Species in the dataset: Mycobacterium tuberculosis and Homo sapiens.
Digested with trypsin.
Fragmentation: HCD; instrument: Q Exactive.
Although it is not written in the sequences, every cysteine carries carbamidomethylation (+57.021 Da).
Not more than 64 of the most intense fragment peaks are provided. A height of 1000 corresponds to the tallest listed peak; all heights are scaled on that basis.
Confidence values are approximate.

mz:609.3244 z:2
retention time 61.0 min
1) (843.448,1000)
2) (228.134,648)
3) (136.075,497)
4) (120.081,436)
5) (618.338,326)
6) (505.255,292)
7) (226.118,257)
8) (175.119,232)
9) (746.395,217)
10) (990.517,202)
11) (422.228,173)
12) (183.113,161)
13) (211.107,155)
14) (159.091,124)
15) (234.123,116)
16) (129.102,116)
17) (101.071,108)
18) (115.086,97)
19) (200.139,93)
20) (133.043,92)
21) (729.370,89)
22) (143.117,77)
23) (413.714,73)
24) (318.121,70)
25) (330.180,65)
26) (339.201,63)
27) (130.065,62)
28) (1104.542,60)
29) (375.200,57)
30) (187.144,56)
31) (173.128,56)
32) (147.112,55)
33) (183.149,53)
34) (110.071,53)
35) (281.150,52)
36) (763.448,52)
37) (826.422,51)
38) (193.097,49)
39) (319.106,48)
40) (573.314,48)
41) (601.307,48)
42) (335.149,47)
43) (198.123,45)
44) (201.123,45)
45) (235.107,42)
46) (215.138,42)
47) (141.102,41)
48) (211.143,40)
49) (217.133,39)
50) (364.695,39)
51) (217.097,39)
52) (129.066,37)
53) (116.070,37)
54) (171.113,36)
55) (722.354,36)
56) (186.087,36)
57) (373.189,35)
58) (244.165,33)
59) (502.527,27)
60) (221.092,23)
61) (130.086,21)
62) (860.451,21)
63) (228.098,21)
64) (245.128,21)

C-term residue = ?
Arginine [R].

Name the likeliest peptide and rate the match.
{"INFPQLGLCR": "99%"}

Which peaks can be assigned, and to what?
y7 843.448
b2 228.134
immonium F 120.081
y5 618.338
y4 505.255
internal PQ 226.118
y1 175.119
y6 746.395
y8 990.517
y7++ 422.228
b2-NH3 211.107
immonium Q 101.071
a2 200.139
immonium C(cam) 133.043
y6-NH3 729.370
internal LG-CO 143.117
y7-NH3++ 413.714
y2-NH3 318.121
internal PQL 339.201
b3 375.200
y7-NH3 826.422
y5-NH3 601.307
y2 335.149
internal PQ-CO 198.123
internal FP-CO 217.133
internal LG 171.113
internal FPQ 373.189
internal FP 245.128

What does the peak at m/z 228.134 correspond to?
That peak, m/z 228.134, is b2: the first 2 residues (IN), charge 1+.

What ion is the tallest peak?
That peak, m/z 843.448, is y7: the last 7 residues (PQLGLCR), charge 1+.

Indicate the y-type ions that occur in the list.
y1, y2, y4, y5, y6, y7 and y8.

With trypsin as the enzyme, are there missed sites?
None present.